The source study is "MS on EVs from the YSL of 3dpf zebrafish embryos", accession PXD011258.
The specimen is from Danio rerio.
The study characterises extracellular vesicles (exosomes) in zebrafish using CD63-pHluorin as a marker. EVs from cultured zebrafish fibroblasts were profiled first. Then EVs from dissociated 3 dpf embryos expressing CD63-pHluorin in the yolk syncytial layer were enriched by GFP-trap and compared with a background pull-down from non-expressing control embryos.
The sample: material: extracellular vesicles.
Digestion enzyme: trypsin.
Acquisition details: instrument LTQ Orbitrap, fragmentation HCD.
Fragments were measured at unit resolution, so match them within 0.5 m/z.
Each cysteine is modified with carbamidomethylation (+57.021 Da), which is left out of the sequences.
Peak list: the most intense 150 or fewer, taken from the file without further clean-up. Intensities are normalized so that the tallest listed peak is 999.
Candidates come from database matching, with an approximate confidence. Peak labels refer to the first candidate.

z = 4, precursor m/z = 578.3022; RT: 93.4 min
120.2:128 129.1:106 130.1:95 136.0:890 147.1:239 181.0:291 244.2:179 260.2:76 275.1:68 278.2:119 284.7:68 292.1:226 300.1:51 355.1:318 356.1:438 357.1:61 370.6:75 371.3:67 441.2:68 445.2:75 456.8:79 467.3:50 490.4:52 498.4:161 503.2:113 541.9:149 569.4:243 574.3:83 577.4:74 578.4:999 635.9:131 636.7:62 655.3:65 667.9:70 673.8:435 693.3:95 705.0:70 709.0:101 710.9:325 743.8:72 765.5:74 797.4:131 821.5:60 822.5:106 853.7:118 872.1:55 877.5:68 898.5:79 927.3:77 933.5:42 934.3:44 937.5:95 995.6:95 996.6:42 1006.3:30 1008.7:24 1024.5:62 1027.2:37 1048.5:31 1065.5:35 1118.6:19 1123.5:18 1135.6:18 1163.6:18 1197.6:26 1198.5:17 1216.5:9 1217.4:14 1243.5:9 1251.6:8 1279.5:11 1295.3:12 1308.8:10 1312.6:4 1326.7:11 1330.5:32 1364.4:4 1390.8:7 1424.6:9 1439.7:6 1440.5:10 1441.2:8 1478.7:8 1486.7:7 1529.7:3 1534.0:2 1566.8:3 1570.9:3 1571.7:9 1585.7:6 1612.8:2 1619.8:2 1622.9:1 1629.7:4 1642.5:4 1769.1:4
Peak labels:
147.1,y1
278.2,y2
490.4,y4
370.6,y6^2
797.4,y7
898.5,y8
995.6,y9
498.4,y9^2
541.9,y10^2
1197.6,y11
1326.7,y12
853.7,y15^2
569.4,y15^3
673.8,y18^3
292.1,b2
129.1,y1-18
260.2,y2-18
275.1,b2-17
136.0,imm. Y
996.6,y9+i
1198.5,y11+i
First choice: YQLSIHELEDSPTGHLLVMK
Estimated confidence: 99%
Could also be: nothing close
Modifications: none | Molecular formula: C103H164N26O32S | Calculated mass: 2309.1726 Da | Share of listed intensity explained: 39% | Cleavages seen: 12 of 19 | Protein match: Sodium/potassium-transporting ATPase subunit alpha (atp1a2a, Q9DGL5)